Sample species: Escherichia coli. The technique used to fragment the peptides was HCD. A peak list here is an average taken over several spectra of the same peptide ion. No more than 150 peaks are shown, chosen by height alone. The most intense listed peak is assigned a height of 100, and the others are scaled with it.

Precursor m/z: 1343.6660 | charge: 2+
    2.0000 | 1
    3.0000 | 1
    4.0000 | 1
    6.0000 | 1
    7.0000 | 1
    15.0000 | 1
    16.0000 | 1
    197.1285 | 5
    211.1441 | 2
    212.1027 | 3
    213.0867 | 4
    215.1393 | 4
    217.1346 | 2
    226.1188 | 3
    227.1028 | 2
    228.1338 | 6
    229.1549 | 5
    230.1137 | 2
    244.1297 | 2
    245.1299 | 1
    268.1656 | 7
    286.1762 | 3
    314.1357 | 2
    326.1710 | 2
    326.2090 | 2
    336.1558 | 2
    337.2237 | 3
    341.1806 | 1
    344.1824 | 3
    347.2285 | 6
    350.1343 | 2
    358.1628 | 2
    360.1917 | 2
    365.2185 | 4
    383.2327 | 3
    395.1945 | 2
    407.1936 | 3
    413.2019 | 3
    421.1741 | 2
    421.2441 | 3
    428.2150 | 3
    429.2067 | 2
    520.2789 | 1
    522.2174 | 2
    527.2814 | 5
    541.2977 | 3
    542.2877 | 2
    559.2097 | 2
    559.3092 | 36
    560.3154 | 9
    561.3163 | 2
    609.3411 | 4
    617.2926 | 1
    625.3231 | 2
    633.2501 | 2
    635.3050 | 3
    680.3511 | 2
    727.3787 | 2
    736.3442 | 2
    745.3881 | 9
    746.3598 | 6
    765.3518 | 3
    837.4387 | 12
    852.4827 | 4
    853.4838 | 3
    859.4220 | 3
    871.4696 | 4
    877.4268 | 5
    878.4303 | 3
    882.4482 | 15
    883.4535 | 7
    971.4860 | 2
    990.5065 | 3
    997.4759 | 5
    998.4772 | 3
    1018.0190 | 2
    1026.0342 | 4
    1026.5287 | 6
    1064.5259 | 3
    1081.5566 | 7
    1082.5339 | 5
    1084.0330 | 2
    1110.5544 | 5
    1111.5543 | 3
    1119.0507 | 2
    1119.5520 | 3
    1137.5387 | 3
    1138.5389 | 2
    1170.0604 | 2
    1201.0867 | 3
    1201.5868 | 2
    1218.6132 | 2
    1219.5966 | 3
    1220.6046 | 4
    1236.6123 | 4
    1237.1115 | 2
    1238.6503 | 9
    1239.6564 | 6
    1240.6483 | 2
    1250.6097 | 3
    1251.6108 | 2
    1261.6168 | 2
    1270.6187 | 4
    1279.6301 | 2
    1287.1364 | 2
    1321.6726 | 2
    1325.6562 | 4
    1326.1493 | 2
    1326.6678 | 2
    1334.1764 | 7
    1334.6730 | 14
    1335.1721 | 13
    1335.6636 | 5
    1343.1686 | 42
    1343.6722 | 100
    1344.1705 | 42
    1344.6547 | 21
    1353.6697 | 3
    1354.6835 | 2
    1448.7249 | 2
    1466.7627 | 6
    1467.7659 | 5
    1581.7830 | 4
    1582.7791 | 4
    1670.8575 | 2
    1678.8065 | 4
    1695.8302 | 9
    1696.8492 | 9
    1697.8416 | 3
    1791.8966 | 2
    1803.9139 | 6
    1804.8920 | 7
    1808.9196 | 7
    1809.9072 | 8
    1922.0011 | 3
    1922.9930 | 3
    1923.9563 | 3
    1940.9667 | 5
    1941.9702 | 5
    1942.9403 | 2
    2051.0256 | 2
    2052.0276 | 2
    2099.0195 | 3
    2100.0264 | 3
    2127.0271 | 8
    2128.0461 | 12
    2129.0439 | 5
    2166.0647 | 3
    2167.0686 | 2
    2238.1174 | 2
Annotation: 197.1285 (b2-H2O), 213.0867 (int(PD)), 215.1393 (b2), 229.1549 (y2-NH3), 244.1297 (int(DK)), 268.1656 (b3-H2O), 286.1762 (b3), 314.1357 (int(PDT)), 336.1558 (int(TAY)), 347.2285 (y3), 350.1343 (int(YAD)), 358.1628 (int(DEL)), 407.1936 (int(TAYA)), 413.2019 (int(PDTV)), 421.1741 (int(AYAD)), 520.2789 (b5), 541.2977 (y5-H2O), 542.2877 (y5-NH3), 559.3092 (y5), 560.3154 (y5 13C), 561.3163 (y5 13C2), 617.2926 (b6-H2O), 635.3050 (b6), 727.3787 (y6-H2O), 745.3881 (y6), 859.4220 (b8-H2O), 877.4268 (b8), 878.4303 (b8 13C), 882.4482 (y7), 883.4535 (y7 13C), 971.4860 (b17 2+), 990.5065 (b9), 997.4759 (y8), 998.4772 (y8 13C), 1018.0190 (y17-NH3 2+), 1026.5287 (y17 2+), 1064.5259 (b18 2+), 1084.0330 (y18 2+), 1110.5544 (y9), 1111.5543 (y9 13C), 1201.0867 (y20 2+), 1201.5868 (y20 2+ 13C), 1236.6123 (y21 2+), 1237.1115 (y21 2+ 13C), 1238.6503 (y10), 1239.6564 (y10 13C), 1240.6483 (y10 13C2), 1261.6168 (b22-H2O 2+), 1270.6187 (b22 2+), 1287.1364 (y22 2+), 1334.6730 (precursor-H2O 2+), 1335.1721 (precursor-H2O 2+ 13C), 1335.6636 (precursor-H2O 2+ 13C2), 1343.6722 (precursor 2+), 1344.1705 (precursor 2+ 13C), 1344.6547 (precursor 2+ 13C2), 1353.6697 (y11), 1354.6835 (y11 13C), 1466.7627 (y12), 1467.7659 (y12 13C), 1581.7830 (y13), 1582.7791 (y13 13C), 1678.8065 (y14-H2O), 1791.8966 (y15-H2O), 1804.8920 (b16), 1923.9563 (b17-H2O), 2100.0264 (a18), 2128.0461 (b18), 2129.0439 (b18 13C), 2238.1174 (y19)
Top candidate: ITAYADELLN(deam)DLDKLDHWPDTVK
Confidence: high, 99%
Intensity explained: 62%; Bond coverage: 19 of 22; Protein match: Leucine--tRNA ligase (leuS, P07813); Position in protein: 195-217; Species: Escherichia coli; Residues the ladder does not order: E7-L8, P19-D20, T21-V22